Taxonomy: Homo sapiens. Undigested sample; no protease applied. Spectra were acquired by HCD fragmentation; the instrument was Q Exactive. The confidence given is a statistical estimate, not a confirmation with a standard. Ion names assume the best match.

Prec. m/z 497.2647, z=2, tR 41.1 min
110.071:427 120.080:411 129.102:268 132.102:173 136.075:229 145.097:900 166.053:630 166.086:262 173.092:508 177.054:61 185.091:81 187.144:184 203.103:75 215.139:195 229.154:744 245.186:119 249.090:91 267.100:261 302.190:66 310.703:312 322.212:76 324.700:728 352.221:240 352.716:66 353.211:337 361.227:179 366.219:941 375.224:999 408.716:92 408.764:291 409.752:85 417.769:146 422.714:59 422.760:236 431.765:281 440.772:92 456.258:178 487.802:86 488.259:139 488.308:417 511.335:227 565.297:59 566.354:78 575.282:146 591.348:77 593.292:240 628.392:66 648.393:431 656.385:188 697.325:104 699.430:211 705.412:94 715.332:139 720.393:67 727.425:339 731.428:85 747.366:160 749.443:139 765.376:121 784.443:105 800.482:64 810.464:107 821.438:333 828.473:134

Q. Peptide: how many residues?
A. 9 residues long.

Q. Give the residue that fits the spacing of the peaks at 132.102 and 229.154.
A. The match is proline (P): gap 97.052, residue mass 97.053.

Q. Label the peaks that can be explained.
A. imm. F (120.080), y1 (132.102), a2 (145.097), b2 (173.092), y2 (229.154), b8-H2O 2+ (422.714), precursor-H2O 2+ (488.259), y5 (591.348), y6 (720.393), b7-H2O (747.366), b7 (765.376), y7 (821.438)

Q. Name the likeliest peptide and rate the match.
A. TATEKSFPL
Probability: 0.99

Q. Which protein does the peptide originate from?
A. Neuralized-like protein 4 (NEURL4, Q96JN8), residues 897 to 905.

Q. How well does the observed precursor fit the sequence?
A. The mass error is -3.0 ppm, as the calculated m/z is 497.2662.

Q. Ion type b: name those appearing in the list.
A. b2 and b7.